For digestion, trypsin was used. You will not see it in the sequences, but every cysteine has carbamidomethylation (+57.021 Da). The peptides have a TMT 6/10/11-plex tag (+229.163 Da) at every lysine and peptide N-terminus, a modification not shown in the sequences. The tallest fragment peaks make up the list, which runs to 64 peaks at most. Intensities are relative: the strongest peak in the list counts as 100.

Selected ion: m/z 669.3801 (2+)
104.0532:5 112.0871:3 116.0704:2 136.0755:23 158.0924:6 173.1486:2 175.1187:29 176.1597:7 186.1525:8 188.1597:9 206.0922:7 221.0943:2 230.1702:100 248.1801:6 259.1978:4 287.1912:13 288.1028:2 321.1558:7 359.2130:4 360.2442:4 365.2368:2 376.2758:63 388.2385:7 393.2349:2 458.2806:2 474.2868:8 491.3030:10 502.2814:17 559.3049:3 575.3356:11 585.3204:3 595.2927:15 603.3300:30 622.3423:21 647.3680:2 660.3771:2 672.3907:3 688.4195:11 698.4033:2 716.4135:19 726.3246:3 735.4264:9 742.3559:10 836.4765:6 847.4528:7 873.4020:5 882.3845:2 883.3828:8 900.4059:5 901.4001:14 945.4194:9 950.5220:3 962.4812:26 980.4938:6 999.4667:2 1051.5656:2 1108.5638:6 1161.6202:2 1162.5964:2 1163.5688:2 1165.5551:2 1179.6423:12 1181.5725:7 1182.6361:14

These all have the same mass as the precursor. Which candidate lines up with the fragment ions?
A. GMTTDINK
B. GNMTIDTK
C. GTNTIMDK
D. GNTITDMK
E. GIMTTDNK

Option C: GTNTIMDK.

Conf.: 0.99
Peak labels:
imm M: 104.0532
tag ion: 230.1702
a1: 259.1978
b1: 287.1912
y4-H2O²⁺: 359.2130
a2: 360.2442
y1: 376.2758
b2: 388.2385
a3: 474.2868
y2: 491.3030
b3: 502.2814
a4: 575.3356
b4-H2O: 585.3204
b4: 603.3300
y3: 622.3423
p-H2O²⁺: 660.3771
a5: 688.4195
b5-H2O: 698.4033
b5: 716.4135
y4: 735.4264
y5: 836.4765
b6: 847.4528
y6: 950.5220
b7: 962.4812
y7: 1051.5656